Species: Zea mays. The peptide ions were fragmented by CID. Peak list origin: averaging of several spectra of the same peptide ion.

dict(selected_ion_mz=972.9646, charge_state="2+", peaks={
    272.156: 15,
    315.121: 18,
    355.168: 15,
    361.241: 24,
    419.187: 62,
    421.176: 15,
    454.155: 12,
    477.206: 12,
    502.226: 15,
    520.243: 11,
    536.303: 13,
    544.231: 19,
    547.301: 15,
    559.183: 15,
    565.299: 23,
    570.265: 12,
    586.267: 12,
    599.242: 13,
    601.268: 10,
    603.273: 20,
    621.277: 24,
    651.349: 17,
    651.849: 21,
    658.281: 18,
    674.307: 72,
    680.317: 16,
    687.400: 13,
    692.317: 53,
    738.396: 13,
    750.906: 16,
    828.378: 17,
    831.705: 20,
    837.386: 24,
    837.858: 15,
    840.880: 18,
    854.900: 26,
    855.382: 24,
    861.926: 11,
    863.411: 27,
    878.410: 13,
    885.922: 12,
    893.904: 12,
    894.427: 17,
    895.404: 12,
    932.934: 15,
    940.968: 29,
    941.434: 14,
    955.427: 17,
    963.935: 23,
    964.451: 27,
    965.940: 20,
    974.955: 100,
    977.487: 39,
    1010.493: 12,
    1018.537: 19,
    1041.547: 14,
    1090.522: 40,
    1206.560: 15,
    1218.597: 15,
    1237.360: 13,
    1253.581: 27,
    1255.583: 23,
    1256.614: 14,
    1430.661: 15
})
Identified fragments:
361.241,y3
547.301,y5
863.411,y8
1090.522,y10
1253.581,y11
837.386,y15 2+
893.904,y16 2+
272.156,b3
419.187,b4
520.243,b5
621.277,b6
692.317,b7
855.382,b8
828.378,y15-H2O 2+
861.926,y16-CH4SO 2+
502.226,b5-H2O
603.273,b6-H2O
674.307,b7-H2O
963.935,precursor-H2O 2+
964.451,precursor-NH3 2+
421.176,internal M(+15.99)TTA
Call: SALM(+15.99)TTAYNLDNSGETIK
Chance of being right: 99%
Mods: oxidation on M4
Backbone bonds with an ion: 10 of 17
Order not fixed by the main ion series: S1-A2, N9-L10, D11-S13, G14-E15, T16-K18